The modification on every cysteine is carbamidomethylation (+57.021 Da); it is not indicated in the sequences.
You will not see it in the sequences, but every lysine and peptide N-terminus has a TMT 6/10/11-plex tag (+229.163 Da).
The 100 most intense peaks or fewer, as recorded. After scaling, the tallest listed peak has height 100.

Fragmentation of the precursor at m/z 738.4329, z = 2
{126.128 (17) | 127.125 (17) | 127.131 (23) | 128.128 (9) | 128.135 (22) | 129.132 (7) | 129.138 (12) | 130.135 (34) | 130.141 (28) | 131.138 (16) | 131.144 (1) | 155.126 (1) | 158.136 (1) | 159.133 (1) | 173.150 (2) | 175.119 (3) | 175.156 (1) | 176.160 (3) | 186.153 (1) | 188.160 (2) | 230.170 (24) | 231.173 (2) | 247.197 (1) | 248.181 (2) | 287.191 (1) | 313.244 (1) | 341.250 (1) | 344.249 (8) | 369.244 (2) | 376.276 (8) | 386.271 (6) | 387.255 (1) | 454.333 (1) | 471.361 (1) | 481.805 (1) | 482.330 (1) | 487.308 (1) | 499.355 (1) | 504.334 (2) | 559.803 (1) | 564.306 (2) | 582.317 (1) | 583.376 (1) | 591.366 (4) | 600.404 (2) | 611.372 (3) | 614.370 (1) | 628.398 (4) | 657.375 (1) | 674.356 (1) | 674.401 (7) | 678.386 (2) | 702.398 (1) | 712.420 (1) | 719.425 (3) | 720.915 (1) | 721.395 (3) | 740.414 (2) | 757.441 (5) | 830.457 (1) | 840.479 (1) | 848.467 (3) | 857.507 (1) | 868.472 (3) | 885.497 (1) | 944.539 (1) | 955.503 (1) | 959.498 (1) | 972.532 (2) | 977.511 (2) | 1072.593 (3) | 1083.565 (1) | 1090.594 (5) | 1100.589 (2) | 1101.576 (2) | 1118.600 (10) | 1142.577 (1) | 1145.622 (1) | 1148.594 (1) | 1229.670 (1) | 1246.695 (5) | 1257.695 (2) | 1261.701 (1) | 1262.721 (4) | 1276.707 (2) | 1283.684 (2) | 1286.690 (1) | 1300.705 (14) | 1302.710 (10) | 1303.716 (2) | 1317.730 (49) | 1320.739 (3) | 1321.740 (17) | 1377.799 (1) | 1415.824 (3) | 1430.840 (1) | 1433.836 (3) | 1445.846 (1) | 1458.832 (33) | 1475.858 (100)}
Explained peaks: 376.276 = y1 +K; 504.334 = y2 +Q; 591.366 = y3 +S; 719.425 = y4 +Q; 848.467 = y5 +E; 977.511 = y6 +E; 1090.594 = y7 +L; 386.271 = b1 +R; 499.355 = b2 +L; 628.398 = b3 +E; 757.441 = b4 +E; 885.497 = b5 +Q; 972.532 = b6 +S; 1100.589 = b7 +Q; 487.308 = y2-NH3; 702.398 = y4-NH3; 830.457 = y5-H2O; 959.498 = y6-H2O; 1072.593 = y7-H2O; 482.330 = b2-NH3; 611.372 = b3-NH3; 740.414 = b4-NH3; 868.472 = b5-NH3; 955.503 = b6-NH3; 1083.565 = b7-NH3; 471.361 = a2; 600.404 = a3; 857.507 = a5; 944.539 = a6; 1475.858 = precursor; 230.170 = cleaved tag; 126.128 = reporter ion; 127.125 = reporter ion; 127.131 = reporter ion; 128.128 = reporter ion; 128.135 = reporter ion; 129.132 = reporter ion; 129.138 = reporter ion; 130.135 = reporter ion; 130.141 = reporter ion; 131.138 = reporter ion; 131.144 = reporter ion; 231.173 = cleaved tag 13C
Ranking: {"RLEEQSQK": "near certain"}
Modified residues: only the fixed ones
Precursor mass error: +0.2 ppm
Intensity explained: 63%
Bonds covered: 7 of 7
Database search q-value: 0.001
Observed mass: 1474.851 Da

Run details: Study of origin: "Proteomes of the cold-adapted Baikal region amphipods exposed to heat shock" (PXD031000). Conditions of this sample: organism: Eulimnogammarus verrucosus; material: whole body; mixed conditions: heat shock (24.6 °C, 24 h), control 6 °C before and after exposition, pooled reference. The enzyme used for digestion was trypsin. MS instrument: Q Exactive. Processing: isotope clusters collapsed and converted to charge 1; other peaks left as measured.